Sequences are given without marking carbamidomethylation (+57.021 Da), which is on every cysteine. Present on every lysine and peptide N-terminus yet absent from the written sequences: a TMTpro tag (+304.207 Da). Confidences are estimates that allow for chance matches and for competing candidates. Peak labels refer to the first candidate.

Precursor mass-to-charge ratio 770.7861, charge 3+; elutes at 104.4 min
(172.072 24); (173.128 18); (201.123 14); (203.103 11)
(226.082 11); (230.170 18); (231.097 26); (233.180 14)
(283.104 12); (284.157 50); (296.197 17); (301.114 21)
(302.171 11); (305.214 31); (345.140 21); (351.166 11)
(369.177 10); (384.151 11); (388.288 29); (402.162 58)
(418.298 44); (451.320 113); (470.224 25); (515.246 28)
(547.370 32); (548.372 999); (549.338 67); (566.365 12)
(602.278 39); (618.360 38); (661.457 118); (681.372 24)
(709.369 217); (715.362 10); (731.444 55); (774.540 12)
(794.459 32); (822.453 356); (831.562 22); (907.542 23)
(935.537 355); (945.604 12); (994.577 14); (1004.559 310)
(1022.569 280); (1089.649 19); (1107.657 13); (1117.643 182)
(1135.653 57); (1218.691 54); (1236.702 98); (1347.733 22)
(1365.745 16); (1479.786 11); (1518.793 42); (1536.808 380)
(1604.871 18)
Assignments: 451.320 y1+, 548.372 y2+, 661.457 y3+, 774.540 y4+, 831.562 y5+, 945.604 y6+, 418.298 b1+, 549.338 b2+, 709.369 b3+, 822.453 b4+, 935.537 b5+, 1022.569 b6+, 1135.653 b7+, 1236.702 b8+, 1365.745 b9+, 1479.786 b10+, 1536.808 b11+, 1004.559 b6-H2O+, 1117.643 b7-H2O+, 1218.691 b8-H2O+, 1347.733 b9-H2O+, 1518.793 b11-H2O+, 681.372 a3+, 794.459 a4+, 907.542 a5+, 994.577 a6+, 1107.657 a7+, 172.072 int. NG, 173.128 int. LS-CO, 201.123 int. LS, 203.103 int. TE-CO, 231.097 int. TE, 283.104 int. ENG-H2O, 301.114 int. ENG, 302.171 int. SIT, 345.140 int. TEN, 402.162 int. TENG, 305.214 tag ion
Rank 1: LMCLLSITENGLIPK - almost certain
Mods: only the fixed ones
Theoretical neutral mass: 2309.3348 Da
Precursor error: +0.7 ppm
Explained intensity: 90%
Bonds covered: 14 of 14
Residues whose order the peaks leave open: none

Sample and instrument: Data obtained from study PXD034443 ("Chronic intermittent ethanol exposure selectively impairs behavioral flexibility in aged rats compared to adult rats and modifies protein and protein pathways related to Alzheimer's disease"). The analysed material came from Rattus norvegicus. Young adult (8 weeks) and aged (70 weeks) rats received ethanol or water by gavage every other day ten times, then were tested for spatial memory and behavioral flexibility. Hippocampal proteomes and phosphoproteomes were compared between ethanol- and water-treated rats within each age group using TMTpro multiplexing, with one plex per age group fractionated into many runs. Conditions of this sample: material: hippocampus; time: aged (70 weeks old at start); tmt mix: ethanol gavage and water gavage rats; fraction: 2. Digestion was done with trypsin. Measured on Q Exactive HF.